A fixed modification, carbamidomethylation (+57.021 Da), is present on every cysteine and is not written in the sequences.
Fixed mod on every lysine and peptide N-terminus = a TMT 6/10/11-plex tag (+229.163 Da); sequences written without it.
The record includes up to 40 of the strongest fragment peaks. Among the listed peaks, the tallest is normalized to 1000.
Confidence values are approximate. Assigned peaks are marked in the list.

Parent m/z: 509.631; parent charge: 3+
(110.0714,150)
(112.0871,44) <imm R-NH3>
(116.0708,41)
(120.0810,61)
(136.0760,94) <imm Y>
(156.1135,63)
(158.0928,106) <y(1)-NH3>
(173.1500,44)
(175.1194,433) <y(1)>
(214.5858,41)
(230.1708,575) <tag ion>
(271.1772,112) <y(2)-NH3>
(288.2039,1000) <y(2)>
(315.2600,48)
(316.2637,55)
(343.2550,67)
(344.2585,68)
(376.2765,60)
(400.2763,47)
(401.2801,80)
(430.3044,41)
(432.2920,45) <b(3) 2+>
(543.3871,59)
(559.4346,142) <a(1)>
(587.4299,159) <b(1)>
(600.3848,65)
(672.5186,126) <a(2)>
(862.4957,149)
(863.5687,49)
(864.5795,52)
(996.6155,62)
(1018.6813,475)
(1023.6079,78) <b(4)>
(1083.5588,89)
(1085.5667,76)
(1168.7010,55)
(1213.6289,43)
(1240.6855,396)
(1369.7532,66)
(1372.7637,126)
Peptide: KIYCTDLR
Est. probability: 0.99
PTMs: only the fixed ones
Backbone bonds with an ion: 5 of 7
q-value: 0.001
Protein: WD repeat-containing protein 48 (WDR48, Q8TAF3)
Residues: 275-282
Protein's organism: Homo sapiens
Order not shown by the fragments: I2-Y3, T5-D6

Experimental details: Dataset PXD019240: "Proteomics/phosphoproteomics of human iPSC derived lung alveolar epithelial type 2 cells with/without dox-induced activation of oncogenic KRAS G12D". The sample is from Homo sapiens. The sample: strain: iPSC line with NKX2-1 GFP and SFTPC tdTomato reporters; material: iPSC-derived alveolar epithelial type 2 cells; genotype: doxycycline-inducible KRAS G12D in AAVS1; extract: whole proteome; tmt mix: doxycycline vs vehicle. Enzyme used for proteolysis: trypsin. The peptides were measured on Q Exactive HF-X. Note that fragments of known charge are reported as if singly charged.